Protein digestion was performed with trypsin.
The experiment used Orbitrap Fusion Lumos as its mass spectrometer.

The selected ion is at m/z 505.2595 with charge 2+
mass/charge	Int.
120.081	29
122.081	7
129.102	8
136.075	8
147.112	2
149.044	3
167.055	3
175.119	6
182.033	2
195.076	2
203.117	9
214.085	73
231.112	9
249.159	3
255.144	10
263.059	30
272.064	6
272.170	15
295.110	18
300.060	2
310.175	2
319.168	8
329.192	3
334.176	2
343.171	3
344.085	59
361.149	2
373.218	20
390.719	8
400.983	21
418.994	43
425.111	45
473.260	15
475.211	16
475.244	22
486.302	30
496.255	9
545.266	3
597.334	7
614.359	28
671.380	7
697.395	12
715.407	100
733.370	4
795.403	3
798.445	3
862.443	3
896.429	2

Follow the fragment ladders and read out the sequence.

For precursor m/z 505.2595 and charge 2+: neutral mass 1008.504 Da.

y ions in order from the C-terminus, measured from water plus a proton (19.018):
y1 175.119: +156.101 = R
y2 272.170: +97.051 = P
y3 373.218: +101.048 = T
y4 486.302: +113.084 = L/I
y5 614.359: +128.057 = Q
y6 715.407: +101.048 = T
y7 862.443: +147.036 = M(+15.99)
Between the last y ion and the whole peptide (MH+): 147.07 = F

Matched peptide: FM[Oxidation]TQITPR. Calculated mass: 1008.506 Da. Note that the steps do not separate L from I.

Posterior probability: 0.99
Assigned peaks: 120.081 -> immonium F; 175.119 -> y1; 231.112 -> b2-CH4SO; 255.144 -> y2-NH3; 272.170 -> y2; 295.110 -> b2; 373.218 -> y3; 473.260 -> precursor-CH4SO++; 486.302 -> y4; 496.255 -> precursor-H2O++; 597.334 -> y5-NH3; 614.359 -> y5; 697.395 -> y6-H2O; 715.407 -> y6; 798.445 -> y7-CH4SO; 862.443 -> y7